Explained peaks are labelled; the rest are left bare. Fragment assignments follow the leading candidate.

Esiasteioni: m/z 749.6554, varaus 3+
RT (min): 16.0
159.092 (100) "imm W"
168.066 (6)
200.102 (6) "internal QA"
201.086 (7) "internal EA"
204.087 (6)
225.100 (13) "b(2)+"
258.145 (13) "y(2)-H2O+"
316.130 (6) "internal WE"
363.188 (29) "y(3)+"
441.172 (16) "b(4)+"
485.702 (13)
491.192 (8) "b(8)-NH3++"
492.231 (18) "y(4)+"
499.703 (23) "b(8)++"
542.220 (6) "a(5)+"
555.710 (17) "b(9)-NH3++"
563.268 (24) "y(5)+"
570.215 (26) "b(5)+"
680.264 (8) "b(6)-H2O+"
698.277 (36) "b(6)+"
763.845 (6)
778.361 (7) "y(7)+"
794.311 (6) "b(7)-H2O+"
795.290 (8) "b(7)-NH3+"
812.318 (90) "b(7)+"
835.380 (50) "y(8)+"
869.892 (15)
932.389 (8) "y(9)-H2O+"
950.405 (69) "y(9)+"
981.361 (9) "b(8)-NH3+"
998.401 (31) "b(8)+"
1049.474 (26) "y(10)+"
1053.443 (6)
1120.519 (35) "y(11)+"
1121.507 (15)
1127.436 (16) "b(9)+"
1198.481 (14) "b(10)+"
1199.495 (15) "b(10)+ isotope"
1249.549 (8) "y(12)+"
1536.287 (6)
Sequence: HSESEQNWEAVDGSQAESEK (0.99)
Modified residues: none | Elemental formula: C91H135N27O40 | Calculated monoisotopic mass: 2245.9360 Da | Mass error: +3.7 ppm | Share of listed intensity explained: 91% | Cleavages seen: 14 of 19 | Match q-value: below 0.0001 | Protein match: Cation-independent mannose-6-phosphate receptor (Igf2r, Q07113) | Taxon: Mus musculus | Measured neutral mass: 2245.944 Da

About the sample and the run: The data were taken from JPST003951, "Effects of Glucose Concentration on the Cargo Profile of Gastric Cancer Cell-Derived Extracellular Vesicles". Species of origin: Mus musculus. EVs isolated from conditioned media of GAN-KP cells; proteins analysed by LC-MS/MS on a Q Exactive and searched against SwissProt Mus musculus. Protease: trypsin. The measurements were made on Q Exactive.